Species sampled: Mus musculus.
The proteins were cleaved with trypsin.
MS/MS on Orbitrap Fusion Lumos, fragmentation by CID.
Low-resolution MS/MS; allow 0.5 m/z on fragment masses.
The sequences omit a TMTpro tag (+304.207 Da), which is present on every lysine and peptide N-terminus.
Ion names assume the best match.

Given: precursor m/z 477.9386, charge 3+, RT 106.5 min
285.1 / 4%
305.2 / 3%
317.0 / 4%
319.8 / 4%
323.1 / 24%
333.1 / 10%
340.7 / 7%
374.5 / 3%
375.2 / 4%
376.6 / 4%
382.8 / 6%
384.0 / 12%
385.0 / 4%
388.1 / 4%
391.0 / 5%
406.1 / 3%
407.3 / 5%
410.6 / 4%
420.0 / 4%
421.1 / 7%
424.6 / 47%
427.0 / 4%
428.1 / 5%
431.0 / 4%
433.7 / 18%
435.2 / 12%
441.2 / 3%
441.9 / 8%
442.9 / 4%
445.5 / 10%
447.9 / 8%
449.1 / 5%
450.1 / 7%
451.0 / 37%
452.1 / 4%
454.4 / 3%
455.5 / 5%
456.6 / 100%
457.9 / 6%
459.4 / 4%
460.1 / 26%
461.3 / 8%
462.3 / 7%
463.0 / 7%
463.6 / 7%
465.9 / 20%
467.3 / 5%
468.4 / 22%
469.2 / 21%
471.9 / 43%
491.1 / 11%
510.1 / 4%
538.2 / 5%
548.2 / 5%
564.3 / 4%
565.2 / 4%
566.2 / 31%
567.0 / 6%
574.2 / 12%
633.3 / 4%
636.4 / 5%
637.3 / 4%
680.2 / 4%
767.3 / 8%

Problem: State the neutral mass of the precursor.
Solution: 1430.794 Da, i.e. (m/z − 1.00728) × 3.

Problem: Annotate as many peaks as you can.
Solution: y1 +K 451.0, y2 +D 566.2, y3++ +V 333.1, b3 +M[Oxidation]DL 680.2, b4 +S 767.3, b4++ 384.0, b5++ or y5++ 433.7, b6++ or y6++ 491.1, p-H2O+++ 471.9

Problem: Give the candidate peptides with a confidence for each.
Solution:
1) M[Oxidation]DLSVDK - secure

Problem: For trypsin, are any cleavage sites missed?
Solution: None.

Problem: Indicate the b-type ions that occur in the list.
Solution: b3 and b4.

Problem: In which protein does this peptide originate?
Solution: Trinucleotide repeat-containing gene 6B protein (Tnrc6b, Q8BKI2), residues 1117 to 1123.